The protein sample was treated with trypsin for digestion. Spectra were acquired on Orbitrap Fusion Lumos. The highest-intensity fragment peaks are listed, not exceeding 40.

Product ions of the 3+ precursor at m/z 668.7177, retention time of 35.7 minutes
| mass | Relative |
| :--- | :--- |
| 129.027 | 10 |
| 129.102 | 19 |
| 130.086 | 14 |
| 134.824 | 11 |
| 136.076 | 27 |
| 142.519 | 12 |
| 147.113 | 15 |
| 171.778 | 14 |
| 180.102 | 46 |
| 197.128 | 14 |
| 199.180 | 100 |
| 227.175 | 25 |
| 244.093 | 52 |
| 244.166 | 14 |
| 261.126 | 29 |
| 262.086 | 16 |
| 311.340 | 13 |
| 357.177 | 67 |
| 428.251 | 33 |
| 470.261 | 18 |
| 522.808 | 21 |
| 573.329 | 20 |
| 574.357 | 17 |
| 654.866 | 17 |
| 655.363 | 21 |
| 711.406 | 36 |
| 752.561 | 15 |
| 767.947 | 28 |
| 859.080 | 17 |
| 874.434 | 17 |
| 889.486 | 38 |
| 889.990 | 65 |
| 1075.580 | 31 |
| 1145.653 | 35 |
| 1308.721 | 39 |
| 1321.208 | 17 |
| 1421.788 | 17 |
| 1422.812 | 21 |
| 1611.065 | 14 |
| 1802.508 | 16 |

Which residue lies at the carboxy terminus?
K = lysine.

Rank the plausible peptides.
* LIDQLLYTDQVKGEIKK	99%

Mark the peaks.
147.113: y1
574.357: y5
522.808: y9++
1145.653: y10
573.329: y10++
1308.721: y11
654.866: y11++
1421.788: y12
711.406: y12++
767.947: y13++
889.486: y15++
227.175: b2
470.261: b4
1075.580: b9
129.102: y1-H2O
130.086: y1-NH3
199.180: a2
244.093: internal-DQ
357.177: internal-IDQ
428.251: internal-KGEI
136.076: immonium Y
655.363: y11++ 13C
889.990: y15++ 13C

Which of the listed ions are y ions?
y1, y5, y9, y10, y11, y12, y13 and y15.